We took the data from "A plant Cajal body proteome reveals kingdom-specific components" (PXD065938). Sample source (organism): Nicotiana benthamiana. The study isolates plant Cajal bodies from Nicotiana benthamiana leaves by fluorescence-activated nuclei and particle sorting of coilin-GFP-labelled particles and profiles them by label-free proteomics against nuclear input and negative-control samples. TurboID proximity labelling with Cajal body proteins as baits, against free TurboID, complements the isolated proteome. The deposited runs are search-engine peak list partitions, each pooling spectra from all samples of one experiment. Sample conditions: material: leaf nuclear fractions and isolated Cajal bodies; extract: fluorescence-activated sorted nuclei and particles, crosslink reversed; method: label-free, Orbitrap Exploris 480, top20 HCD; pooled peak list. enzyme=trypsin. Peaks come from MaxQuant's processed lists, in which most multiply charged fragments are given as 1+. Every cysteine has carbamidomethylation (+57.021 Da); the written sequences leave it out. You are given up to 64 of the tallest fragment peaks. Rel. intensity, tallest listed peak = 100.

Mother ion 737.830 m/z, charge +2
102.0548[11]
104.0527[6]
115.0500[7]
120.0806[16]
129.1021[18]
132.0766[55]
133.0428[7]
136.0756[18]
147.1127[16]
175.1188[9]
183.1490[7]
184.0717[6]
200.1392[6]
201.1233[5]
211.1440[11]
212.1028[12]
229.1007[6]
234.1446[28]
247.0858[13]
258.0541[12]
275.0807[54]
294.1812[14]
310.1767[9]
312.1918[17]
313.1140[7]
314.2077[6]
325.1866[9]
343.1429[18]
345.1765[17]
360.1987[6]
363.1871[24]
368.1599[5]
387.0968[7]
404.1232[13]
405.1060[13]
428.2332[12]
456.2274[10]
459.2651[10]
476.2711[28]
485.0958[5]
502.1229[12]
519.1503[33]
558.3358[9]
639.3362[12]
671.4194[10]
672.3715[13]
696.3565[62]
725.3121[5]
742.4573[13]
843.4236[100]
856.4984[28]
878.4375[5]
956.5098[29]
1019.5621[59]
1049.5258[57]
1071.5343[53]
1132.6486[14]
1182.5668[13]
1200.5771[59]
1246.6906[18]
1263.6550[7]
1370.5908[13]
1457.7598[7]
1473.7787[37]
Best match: NCEDIFGYIESK
Confidence: 99%
Mods: only the fixed ones; Calculated mass: 1473.6446 Da; Backbone bonds with an ion: 10 of 11; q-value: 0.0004; Precursor neutral mass: 1473.645 Da; Stretches of unproven order: N1-C2
Peak annotations: 147.1127 (y1+), 234.1446 (y2+), 363.1871 (y3+), 476.2711 (y4+), 639.3362 (y5+), 696.3565 (y6+), 843.4236 (y7+), 956.5098 (y8+), 1071.5343 (y9+), 1200.5771 (y10+), 275.0807 (b2+), 404.1232 (b3+), 519.1503 (b4+), 129.1021 (y1-H2O+), 345.1765 (y3-H2O+), 1182.5668 (y10-H2O+), 258.0541 (b2-NH3+), 387.0968 (b3-NH3+), 502.1229 (b4-NH3+), 247.0858 (a2+), 368.1599 (int(FGY)), 405.1060 (int(CED)), 102.0548 (immonium E), 120.0806 (immonium F), 133.0428 (immonium C(cam)), 136.0756 (immonium Y)